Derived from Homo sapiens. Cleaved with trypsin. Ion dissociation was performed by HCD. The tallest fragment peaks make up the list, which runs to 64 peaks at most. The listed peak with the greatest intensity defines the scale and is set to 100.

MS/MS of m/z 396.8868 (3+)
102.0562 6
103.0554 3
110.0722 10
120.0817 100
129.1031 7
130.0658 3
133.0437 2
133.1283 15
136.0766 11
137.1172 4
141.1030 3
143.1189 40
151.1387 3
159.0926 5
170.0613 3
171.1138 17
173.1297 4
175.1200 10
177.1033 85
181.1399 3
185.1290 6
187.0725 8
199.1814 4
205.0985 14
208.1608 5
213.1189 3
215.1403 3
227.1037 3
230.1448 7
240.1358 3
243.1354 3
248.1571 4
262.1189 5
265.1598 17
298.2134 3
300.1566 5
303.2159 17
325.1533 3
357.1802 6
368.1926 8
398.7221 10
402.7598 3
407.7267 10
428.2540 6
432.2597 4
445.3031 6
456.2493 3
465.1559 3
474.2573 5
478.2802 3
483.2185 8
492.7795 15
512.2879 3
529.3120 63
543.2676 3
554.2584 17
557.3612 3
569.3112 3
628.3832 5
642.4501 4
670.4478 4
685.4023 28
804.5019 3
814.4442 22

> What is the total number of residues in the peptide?
11 amino acid residues.

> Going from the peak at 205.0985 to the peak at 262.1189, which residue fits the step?
Gap of 57.0204 observed, consistent with residue mass 57.0215 for glycine (G).

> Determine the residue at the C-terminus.
R (arginine).

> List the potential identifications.
1. GFGLEGVPEKR, probability 0.99

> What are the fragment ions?
y1 at 175.1200, y2 at 303.2159, y3 at 432.2597, y4 at 529.3120, y4 2+ at 265.1598, y5 at 628.3832, y6 at 685.4023, y7 at 814.4442, y7 2+ at 407.7267, y9 2+ at 492.7795, b2 at 205.0985, b3 at 262.1189, y4-NH3 at 512.2879, y7-H2O 2+ at 398.7221, a2 at 177.1033, internal-GL-CO at 143.1189, internal-GL at 171.1138, internal-EG at 187.0725, internal-LE-CO at 215.1403, internal-PE at 227.1037, internal-LE at 243.1354, internal-GLE at 300.1566, internal-GLEG at 357.1802, imm. E at 102.0562, imm. F at 120.0817

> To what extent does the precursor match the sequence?
Calculated m/z: 396.8839; error: +7.3 ppm.

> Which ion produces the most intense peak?
It is imm. F at m/z 120.0817: the immonium ion of phenylalanine.

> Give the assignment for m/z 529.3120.
m/z 529.3120 is assigned as y4, that is, the last 4 residues (PEKR), charge 1+.